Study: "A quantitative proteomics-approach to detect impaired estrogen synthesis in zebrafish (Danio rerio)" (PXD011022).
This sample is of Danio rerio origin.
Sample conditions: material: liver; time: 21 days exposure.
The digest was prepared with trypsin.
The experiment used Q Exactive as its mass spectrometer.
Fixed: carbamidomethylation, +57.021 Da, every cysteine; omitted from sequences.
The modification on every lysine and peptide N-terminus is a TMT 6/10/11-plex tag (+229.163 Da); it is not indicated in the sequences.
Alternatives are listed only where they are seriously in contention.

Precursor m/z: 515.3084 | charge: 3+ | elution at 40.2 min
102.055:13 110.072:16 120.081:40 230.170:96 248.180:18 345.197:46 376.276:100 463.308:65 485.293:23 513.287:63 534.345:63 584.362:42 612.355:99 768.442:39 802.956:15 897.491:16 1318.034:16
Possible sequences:
#1 DPAVVGELASK | very likely
Monoisotopic mass: 1542.9023 Da
Cleavages seen: 8 of 10
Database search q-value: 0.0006
Protein match: Succinate--CoA ligase [GDP-forming] subunit beta, mitochondrial (suclg2, F1R7X5)
Taxon: Danio rerio
Precursor neutral mass: 1542.903 Da
Assigned peaks:
mz,ion
376.276,y1
463.308,y2
534.345,y3
345.197,b1
513.287,b3
612.355,b4
768.442,b6
897.491,b7
485.293,a3
584.362,a4
102.055,immonium E
230.170,cleaved tag